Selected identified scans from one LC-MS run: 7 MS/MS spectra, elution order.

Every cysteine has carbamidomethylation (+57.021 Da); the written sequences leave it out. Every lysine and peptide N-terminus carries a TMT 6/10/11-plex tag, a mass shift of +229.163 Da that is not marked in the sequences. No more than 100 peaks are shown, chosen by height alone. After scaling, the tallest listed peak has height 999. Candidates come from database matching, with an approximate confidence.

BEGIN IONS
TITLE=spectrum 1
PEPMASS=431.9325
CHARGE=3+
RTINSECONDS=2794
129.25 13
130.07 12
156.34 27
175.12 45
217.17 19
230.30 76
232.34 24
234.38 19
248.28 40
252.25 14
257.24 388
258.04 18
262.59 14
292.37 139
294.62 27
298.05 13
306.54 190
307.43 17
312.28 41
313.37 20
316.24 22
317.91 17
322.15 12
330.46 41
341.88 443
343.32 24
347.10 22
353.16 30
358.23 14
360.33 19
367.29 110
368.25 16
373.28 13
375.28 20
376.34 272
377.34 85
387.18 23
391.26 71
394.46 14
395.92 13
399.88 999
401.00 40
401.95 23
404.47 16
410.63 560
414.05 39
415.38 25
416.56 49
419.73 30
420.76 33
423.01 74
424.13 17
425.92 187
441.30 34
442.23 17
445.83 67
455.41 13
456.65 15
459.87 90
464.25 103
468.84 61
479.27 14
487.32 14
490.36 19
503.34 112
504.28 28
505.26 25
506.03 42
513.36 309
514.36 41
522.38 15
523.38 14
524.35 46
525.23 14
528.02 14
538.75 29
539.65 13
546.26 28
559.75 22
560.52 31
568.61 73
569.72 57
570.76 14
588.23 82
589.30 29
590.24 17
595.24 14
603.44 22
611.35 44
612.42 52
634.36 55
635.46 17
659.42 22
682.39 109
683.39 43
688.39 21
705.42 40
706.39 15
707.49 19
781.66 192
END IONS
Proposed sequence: HPFAVHK
Assignment confidence: near certain, 98%
Molecular formula: C56[13C]8H98N14[15N]2O12
Bond coverage: 5 of 6
Source protein: Ubiquitinyl hydrolase 1 (PAPYR_10523, A0ABQ8U5S1)
Protein positions: 514-520
Measured neutral mass: 1292.776 Da
Fragment assignments: 341.88 -> b4++, 257.24 -> y2++, 513.36 -> y2, 376.34 -> y1, 425.92 -> precursor-H2O+++, 367.29 -> b1, 682.39 -> b4, 464.25 -> b2 or y6++, 459.87 -> b6++, 377.34 -> y1 M+1, 391.26 -> b5++, 612.42 -> y3, 611.35 -> b3, 514.36 -> y2 M+1, 368.25 -> b1 M+1

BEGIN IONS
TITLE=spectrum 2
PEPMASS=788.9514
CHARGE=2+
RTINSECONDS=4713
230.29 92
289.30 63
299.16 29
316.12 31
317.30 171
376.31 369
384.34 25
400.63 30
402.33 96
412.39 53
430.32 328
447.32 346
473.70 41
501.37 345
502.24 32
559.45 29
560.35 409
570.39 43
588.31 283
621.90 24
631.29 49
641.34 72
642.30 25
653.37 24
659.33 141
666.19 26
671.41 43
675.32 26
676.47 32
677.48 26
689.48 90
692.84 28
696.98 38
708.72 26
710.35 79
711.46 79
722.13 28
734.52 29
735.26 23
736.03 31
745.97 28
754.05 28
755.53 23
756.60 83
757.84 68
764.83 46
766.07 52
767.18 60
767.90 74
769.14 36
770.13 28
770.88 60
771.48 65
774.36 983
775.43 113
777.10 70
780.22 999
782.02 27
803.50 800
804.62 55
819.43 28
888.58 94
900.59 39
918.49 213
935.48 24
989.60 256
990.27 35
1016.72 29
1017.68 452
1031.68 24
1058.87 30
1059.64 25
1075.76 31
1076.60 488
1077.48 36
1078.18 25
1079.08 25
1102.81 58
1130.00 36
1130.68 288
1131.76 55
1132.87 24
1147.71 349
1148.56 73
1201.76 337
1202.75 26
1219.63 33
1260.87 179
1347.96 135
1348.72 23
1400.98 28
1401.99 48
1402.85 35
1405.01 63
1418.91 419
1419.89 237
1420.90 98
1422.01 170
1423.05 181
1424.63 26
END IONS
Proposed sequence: SLASADNEIAK
Assignment confidence: near certain, 99%
Molecular formula: C62[13C]8H119N15[15N]2O23
Bond coverage: 10 of 10
Source protein: Vacuolar-sorting protein 54 (PAPYR_1858, A0ABQ8URH0)
Protein positions: 1287-1297
Measured neutral mass: 1575.888 Da
Fragment assignments: 780.22 -> precursor-H2O++, 774.36 -> b6, 803.50 -> y5, 1076.60 -> y8, 1017.68 -> b8, 560.35 -> y3, 376.31 -> y1, 1147.71 -> y9, 447.32 -> y2, 501.37 -> b3, 1201.76 -> b10, 430.32 -> b2, 1130.68 -> b9, 588.31 -> b4, 989.60 -> y7, 918.49 -> y6, 1260.87 -> y10, 317.30 -> b1, 659.33 -> b5, 775.43 -> b6 M+1, 402.33 -> a2, 888.58 -> b7, 689.48 -> y4, 756.60 -> b6-H2O, 1148.56 -> y9 M+1, 641.34 -> b5-H2O, 289.30 -> a1, 1131.76 -> b9 M+1, 804.62 -> y5 M+1, 412.39 -> b2-H2O, 570.39 -> b4-H2O, 671.41 -> y4-H2O, 900.59 -> y6-H2O, 1077.48 -> y8 M+1, 502.24 -> b3 M+1, 1202.75 -> b10 M+1, 642.30 -> b5-H2O M+1

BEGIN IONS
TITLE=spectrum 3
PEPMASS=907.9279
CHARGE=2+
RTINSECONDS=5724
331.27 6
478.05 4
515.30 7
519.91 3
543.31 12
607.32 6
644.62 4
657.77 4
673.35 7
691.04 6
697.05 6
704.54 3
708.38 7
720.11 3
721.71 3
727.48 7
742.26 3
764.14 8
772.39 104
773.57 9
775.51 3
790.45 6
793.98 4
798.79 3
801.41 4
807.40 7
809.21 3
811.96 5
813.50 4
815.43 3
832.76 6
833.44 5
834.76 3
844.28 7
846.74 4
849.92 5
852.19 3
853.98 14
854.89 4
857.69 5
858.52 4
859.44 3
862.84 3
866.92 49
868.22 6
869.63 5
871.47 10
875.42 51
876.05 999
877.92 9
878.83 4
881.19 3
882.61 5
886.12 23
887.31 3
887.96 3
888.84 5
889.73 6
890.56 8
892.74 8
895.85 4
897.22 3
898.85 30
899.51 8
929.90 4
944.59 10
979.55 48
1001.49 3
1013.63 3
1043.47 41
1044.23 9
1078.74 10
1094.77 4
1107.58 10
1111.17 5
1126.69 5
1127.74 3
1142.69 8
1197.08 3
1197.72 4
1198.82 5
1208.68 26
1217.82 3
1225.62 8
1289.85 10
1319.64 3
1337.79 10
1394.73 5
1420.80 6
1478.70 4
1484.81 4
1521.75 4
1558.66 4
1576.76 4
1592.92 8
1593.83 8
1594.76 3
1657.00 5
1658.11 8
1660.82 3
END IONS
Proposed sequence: TM[Oxidation]ETYGDVFSTYR
Assignment confidence: very likely, 90%
Molecular formula: C77[13C]4H120N17[15N]O27S
Bond coverage: 2 of 12
Source protein: Uncharacterized protein (PAPYR_9204, A0ABQ8UDQ1)
Protein positions: 196-208
Measured neutral mass: 1813.841 Da
Fragment assignments: 772.39 -> y6, 1043.47 -> b7, 898.85 -> precursor-H2O++, 1208.68 -> y10, 773.57 -> y6 M+1

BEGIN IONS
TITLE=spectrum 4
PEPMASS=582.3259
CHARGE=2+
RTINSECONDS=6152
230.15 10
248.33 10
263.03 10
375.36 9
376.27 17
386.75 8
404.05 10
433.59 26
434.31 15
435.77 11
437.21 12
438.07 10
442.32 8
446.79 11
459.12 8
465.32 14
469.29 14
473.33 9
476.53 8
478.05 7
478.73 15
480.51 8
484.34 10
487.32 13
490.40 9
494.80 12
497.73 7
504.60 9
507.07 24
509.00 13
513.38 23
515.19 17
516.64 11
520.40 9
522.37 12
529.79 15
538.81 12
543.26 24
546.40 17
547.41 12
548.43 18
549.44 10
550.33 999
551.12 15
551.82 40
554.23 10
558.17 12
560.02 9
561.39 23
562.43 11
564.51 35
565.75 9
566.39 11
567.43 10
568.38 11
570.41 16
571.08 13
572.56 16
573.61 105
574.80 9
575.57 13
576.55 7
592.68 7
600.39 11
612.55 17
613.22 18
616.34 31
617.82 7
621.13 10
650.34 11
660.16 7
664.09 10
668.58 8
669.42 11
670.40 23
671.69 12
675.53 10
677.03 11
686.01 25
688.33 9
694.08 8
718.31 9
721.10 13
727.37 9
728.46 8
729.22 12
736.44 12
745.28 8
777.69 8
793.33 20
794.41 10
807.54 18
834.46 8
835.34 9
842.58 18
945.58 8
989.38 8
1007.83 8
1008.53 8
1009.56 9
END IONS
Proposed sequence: AWELLM[Oxidation]R
Assignment confidence: very likely, 90%
Molecular formula: C50[13C]4H87N12[15N]O13S
Bond coverage: 1 of 6
Source protein: Ubiquitin hydrolase (PAPYR_2143, A0ABQ8UTZ8)
Protein positions: 1003-1009
Measured neutral mass: 1162.637 Da
Fragment assignments: 573.61 -> precursor-H2O++, 616.34 -> b3

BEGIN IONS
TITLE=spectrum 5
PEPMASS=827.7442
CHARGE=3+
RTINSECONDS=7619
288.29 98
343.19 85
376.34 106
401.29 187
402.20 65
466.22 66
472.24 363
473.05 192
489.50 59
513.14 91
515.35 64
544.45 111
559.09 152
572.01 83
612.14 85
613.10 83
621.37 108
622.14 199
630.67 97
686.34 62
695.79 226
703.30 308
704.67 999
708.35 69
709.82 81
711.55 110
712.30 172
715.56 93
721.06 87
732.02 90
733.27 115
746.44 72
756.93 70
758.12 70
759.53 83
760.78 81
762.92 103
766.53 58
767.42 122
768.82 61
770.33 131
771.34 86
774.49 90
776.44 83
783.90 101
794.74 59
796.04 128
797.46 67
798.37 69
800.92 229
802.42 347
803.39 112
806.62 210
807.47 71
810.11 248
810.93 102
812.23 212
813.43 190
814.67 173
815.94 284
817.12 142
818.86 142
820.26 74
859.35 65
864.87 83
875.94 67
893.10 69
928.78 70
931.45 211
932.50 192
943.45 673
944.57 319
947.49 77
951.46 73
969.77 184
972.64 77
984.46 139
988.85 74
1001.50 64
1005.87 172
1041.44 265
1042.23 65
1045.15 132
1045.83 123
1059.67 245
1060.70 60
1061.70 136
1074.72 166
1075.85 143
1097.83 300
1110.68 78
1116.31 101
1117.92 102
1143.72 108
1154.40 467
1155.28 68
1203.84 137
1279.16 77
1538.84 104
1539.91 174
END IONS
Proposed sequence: LCTVVEQGSGM[Oxidation]MPCDVALLR
Assignment confidence: very likely, 90%
Alternatives: LCTVVEQGSGMM[Oxidation]PCDVALLR - long shot, 5%
The fragments leave the site open.
Molecular formula: C100[13C]4H178N27[15N]O33S4
Bond coverage: 13 of 19
Source protein: Phosphoenolpyruvate synthase (PAPYR_1266, A0ABQ8UWG6)
Protein positions: 845-864
Measured neutral mass: 2480.211 Da
Fragment assignments (first sequence): 704.67 -> b11++, 943.45 -> y8, 1154.40 -> b19++, 472.24 -> y4, 802.42 -> b5, 944.57 -> y8 M+1, 703.30 -> b4, 1041.44 -> b17++ or b7-H2O, 931.45 -> b6, 401.29 -> y3, 712.30 -> y13++, 1005.87 -> b16++, 818.86 -> b13++, 770.33 -> b12++, 803.39 -> b5 M+1, 288.29 -> y2, 343.19 -> b1, 466.22 -> b6++, 402.20 -> y3 M+1, 686.34 -> y6

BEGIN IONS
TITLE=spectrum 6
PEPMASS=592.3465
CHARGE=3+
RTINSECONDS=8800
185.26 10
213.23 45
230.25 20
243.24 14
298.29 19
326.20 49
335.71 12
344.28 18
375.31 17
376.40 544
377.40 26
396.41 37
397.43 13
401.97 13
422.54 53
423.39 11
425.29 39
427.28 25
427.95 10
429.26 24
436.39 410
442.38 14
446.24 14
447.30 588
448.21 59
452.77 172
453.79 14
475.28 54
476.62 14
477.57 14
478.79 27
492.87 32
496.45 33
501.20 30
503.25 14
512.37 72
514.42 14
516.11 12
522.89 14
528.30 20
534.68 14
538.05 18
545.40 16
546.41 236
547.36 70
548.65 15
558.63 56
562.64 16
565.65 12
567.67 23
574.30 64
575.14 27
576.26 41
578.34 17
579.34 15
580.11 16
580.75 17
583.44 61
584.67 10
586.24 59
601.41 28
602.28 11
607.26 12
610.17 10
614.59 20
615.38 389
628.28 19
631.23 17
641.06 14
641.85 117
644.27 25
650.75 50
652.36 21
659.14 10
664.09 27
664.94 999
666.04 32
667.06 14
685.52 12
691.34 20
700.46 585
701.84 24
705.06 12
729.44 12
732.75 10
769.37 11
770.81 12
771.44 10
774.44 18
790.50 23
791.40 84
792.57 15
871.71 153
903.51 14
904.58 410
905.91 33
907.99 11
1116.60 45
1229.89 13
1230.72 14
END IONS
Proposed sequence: NWNFLPDLVAK
Assignment confidence: near certain, 99%
Molecular formula: C79[13C]8H133N17[15N]2O20
Bond coverage: 7 of 10
Source protein: Importin alpha re-exporter (PAPYR_7911, A0ABQ8UGG4)
Protein positions: 121-131
Measured neutral mass: 1774.018 Da
Fragment assignments: 664.94 -> b9++, 447.30 -> y2, 700.46 -> b10++, 376.40 -> y1, 904.58 -> b5, 436.39 -> y6++, 615.38 -> b8++, 546.41 -> y3, 452.77 -> b5++, 871.71 -> y6, 791.40 -> b4, 512.37 -> b2-H2O, 547.36 -> y3 M+1, 448.21 -> y2 M+1, 1116.60 -> b7, 377.40 -> y1 M+1, 644.27 -> b3, 427.28 -> y6-H2O++, 429.26 -> y2-H2O, 792.57 -> b4 M+1

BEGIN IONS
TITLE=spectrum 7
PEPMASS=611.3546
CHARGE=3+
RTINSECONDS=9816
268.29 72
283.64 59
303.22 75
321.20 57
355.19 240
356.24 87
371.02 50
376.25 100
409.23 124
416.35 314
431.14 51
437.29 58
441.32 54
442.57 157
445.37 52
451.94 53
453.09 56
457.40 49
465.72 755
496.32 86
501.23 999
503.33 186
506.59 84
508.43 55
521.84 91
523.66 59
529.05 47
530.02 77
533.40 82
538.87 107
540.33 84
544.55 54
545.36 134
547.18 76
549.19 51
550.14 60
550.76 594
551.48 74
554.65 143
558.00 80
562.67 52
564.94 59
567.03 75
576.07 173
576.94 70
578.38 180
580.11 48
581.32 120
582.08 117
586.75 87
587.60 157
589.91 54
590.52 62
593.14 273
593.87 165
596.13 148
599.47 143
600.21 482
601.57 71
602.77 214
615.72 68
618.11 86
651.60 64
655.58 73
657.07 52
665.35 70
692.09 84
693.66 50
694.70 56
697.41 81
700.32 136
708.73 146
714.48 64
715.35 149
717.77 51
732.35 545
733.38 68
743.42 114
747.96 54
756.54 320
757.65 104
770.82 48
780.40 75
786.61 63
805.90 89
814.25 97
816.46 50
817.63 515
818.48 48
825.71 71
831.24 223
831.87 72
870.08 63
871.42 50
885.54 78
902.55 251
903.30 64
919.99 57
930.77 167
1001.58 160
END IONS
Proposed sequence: VLFDLLAVNDSLQR
Assignment confidence: near certain, 99%
Molecular formula: C80[13C]4H139N20[15N]O24
Bond coverage: 8 of 13
Source protein: Uncharacterized protein (PAPYR_2503, A0ABQ8UU24)
Protein positions: 42-55
Measured neutral mass: 1831.042 Da
Fragment assignments: 501.23 -> b7++, 550.76 -> b8++, 732.35 -> y6, 817.63 -> b5, 756.54 -> b12-H2O++, 416.35 -> y3, 902.55 -> y8, 503.33 -> y4, 930.77 -> b6, 1001.58 -> b7, 303.22 -> y2, 733.38 -> y6 M+1, 564.94 -> y10++, 508.43 -> y9++, 451.94 -> y8++, 818.48 -> b5 M+1

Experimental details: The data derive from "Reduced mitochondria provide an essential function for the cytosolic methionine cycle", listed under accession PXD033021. Sample source (organism): Paratrimastix pyriformis. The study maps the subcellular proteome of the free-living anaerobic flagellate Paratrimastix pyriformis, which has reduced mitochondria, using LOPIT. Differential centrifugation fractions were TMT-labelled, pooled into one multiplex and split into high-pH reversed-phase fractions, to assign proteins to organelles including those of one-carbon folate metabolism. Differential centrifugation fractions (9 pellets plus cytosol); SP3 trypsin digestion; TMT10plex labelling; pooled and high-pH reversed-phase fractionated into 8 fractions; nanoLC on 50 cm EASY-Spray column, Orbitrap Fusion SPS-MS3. Recorded for this sample: material: cells; tmt channels: differential centrifugation subcellular fractions (LOPIT). Peptides were generated by digestion with trypsin. For these measurements the instrument was Orbitrap Fusion and fragmentation was done by CID. Fragment m/z values are accurate only to about 0.5.